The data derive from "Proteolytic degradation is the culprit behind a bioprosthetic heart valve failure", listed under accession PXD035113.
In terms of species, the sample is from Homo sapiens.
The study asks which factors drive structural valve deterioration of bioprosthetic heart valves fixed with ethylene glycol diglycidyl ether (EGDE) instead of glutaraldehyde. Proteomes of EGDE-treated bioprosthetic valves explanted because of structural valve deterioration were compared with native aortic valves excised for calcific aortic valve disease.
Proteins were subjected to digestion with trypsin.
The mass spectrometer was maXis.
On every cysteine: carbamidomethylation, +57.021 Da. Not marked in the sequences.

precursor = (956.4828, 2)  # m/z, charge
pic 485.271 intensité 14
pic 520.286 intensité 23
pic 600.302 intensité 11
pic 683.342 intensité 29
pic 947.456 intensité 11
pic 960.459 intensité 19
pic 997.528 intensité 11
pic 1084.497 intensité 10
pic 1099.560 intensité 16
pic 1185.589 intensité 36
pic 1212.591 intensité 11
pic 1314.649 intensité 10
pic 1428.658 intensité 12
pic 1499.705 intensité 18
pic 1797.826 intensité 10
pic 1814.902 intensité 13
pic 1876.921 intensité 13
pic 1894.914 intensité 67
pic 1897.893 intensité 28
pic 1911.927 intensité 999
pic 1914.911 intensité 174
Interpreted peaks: no ion series assigned
Rank 1: TKLSWEWRSNHTNPR (tentative, 60%); or something else (tentative, 40%)
Measured neutral mass: 1910.951 Da